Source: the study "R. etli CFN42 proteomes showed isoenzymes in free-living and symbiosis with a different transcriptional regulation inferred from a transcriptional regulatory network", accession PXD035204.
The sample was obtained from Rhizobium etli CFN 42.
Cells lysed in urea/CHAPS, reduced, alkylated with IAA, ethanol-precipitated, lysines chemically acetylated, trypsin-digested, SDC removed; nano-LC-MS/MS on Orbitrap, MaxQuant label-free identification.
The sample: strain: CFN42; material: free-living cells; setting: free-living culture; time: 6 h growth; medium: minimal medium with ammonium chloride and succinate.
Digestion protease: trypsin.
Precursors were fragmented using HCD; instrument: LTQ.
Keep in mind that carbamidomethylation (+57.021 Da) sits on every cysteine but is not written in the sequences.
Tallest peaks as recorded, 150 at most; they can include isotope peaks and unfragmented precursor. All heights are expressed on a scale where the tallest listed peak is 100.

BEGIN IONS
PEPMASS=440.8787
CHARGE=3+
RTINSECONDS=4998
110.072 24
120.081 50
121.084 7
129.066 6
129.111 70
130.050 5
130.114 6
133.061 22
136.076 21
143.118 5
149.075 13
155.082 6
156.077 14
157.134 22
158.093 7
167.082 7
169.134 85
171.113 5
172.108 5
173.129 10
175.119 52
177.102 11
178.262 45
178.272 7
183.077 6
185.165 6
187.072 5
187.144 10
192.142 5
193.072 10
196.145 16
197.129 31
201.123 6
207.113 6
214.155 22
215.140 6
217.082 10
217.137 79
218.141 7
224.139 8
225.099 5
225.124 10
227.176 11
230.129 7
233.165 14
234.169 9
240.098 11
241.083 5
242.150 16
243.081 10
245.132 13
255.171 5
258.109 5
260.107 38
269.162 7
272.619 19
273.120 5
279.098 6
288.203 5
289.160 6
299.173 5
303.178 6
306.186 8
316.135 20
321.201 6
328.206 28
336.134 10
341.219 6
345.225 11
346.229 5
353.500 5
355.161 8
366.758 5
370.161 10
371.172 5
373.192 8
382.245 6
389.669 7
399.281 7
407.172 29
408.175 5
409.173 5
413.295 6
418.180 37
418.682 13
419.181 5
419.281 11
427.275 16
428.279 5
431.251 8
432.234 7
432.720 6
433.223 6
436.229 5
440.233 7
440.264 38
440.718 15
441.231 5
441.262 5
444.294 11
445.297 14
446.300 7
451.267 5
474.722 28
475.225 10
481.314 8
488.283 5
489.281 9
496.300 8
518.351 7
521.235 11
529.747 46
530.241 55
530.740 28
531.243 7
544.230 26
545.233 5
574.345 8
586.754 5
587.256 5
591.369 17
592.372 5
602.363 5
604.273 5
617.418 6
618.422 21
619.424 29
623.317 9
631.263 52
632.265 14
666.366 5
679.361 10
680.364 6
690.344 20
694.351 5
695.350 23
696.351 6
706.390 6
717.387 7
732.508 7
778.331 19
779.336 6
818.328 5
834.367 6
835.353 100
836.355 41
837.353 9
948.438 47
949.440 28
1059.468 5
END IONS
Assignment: no peptide assigned
Observed mass: 1319.614 Da